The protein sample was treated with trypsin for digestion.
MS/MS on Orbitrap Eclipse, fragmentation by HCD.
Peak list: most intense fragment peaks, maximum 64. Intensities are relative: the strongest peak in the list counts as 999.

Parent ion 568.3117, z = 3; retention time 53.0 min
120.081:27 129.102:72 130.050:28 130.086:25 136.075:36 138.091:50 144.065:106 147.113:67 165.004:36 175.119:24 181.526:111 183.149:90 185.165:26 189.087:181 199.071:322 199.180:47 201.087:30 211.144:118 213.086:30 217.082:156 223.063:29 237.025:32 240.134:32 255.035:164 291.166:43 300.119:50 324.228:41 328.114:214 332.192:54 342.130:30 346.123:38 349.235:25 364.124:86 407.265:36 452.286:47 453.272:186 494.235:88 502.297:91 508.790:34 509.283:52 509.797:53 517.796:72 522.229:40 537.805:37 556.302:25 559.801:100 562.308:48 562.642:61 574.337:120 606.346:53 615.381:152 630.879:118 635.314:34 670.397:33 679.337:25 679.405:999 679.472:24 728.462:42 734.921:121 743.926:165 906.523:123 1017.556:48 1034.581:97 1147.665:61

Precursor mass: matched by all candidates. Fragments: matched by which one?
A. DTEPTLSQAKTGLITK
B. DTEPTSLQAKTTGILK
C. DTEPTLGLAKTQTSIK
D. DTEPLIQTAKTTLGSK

The answer is DTEPLIQTAKTTLGSK, option D. The number of matched b and y ions is 6 for A, 6 for B, 6 for C and 13 for D.

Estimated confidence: high
Ions assigned:
- 679.405: y13^2+
- 199.071: b2-H2O
- 328.114: b3-H2O
- 453.272: y13^3+
- 189.087: a2
- 743.926: y14^2+
- 217.082: b2
- 906.523: y9
- 734.921: y14-H2O^2+
- 574.337: y11^2+
- 211.144: internal-PL
- 630.879: y12^2+
- 1034.581: y10
- 183.149: internal-PL-CO
- 129.102: y1-H2O
- 517.796: y10^2+
- 147.113: y1
- 1147.665: y11
- 562.642: precursor-H2O^3+ isotope
- 606.346: y6
- 509.283: y10-NH3^2+
- 562.308: precursor-H2O^3+
- 1017.556: y10-NH3
- 452.286: internal-PLIQ
- 291.166: y3
- 324.228: internal-PLI
- 346.123: b3
- 508.790: y10-H2O^2+
- 670.397: y13-H2O^2+
- 130.086: y1-NH3